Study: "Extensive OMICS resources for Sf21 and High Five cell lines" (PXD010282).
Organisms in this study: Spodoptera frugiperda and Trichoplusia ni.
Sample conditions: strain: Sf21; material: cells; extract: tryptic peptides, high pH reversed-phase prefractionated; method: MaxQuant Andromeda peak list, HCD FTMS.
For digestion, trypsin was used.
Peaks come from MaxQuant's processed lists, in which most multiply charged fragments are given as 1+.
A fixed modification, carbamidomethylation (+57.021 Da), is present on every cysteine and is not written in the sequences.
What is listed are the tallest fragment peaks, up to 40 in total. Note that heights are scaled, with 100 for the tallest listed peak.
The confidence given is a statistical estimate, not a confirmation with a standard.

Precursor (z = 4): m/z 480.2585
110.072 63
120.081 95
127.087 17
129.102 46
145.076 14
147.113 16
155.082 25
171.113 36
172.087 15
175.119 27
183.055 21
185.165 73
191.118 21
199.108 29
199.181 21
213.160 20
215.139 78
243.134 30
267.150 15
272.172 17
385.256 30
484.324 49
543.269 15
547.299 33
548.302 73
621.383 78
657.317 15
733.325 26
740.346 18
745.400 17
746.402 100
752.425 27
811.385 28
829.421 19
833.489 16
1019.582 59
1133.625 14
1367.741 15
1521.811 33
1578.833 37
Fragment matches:
175.119,y1 +R
272.172,y2 +P
385.256,y3 +L
484.324,y4 +V
621.383,y5 +H
752.425,y6 +M
1019.582,y9 +PGL
1133.625,y10 +N
1367.741,y12 +PH
1521.811,y14 +PG
1578.833,y15 +G
243.134,b2 +LE
215.139,a2
127.087,internal-PG-CO
155.082,internal-PG
171.113,internal-GL
185.165,internal-VL-CO
213.160,internal-VL
543.269,internal-PGPGPH
110.072,imm. H
Best hit: LEPGPGPHNPGLMHVLPR (prob. 99%)
Intensity explained: 54%; Backbone bonds with an ion: 12 of 17; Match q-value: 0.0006